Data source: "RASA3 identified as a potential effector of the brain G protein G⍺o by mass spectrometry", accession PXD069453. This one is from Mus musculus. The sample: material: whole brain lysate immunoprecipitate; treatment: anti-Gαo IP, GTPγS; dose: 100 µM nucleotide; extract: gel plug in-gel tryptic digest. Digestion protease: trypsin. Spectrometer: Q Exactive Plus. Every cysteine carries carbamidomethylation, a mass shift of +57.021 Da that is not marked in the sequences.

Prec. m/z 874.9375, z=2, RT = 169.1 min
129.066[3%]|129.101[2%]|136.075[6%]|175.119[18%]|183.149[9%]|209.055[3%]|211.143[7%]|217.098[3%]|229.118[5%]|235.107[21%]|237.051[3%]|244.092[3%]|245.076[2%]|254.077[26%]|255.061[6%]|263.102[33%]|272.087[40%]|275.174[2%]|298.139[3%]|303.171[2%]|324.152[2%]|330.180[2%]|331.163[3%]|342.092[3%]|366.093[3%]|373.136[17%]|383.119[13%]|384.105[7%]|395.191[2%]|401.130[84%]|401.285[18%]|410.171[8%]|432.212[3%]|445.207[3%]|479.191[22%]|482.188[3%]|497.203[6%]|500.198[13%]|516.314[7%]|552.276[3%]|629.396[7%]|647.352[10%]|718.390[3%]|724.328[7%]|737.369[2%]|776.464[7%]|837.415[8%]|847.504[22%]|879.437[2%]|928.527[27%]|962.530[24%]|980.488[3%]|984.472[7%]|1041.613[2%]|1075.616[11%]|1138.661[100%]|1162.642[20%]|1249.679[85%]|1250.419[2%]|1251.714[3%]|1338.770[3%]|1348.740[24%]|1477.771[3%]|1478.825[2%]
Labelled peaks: y11 = 1249.679, b3 = 401.130, b2 = 272.087, b2-H2O = 254.077, y12 = 1348.740, y8 = 962.530, y7 = 847.504, y10 = 1162.642, y3 = 401.285, y1 = 175.119, a3 = 373.136, b4 = 500.198, b3-H2O = 383.119, y9 = 1075.616, y6 = 776.464, b3-NH3 = 384.105, y4 = 516.314, y5 = 629.396, b2-NH3 = 255.061, internal EV = 229.118, a2 = 244.092, a1 = 129.066, y13 = 1477.771, b4-H2O = 482.188, internal DE = 245.076
Proposed sequence: (+42.01)-NDEVSSLDAFLDLIR (0.65); or other (0.35)